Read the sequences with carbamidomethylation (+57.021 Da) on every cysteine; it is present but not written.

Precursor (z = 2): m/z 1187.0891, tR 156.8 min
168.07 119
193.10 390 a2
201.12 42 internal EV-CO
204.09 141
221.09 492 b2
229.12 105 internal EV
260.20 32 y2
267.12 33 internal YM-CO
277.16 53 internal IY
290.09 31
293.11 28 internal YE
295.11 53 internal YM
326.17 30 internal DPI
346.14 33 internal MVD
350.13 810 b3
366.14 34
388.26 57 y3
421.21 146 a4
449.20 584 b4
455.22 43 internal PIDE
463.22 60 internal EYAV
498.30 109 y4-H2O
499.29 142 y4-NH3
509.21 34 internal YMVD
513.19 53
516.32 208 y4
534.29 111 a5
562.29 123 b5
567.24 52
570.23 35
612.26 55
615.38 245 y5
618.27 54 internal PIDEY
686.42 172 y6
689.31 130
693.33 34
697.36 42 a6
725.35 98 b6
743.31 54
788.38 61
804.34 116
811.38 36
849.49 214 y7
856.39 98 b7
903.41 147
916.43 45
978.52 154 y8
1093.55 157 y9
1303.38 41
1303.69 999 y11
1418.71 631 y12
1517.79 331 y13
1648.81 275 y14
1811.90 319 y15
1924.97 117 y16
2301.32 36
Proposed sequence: GYEVIYMVDPIDEYAVQQLK (0.99)
Molecular formula: C109H165N23O34S
Calculated monoisotopic mass: 2372.1610 Da
Neutral mass: 2372.164 Da

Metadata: Enzymatic digestion was performed using trypsin. Spectra were acquired on Q Exactive Plus.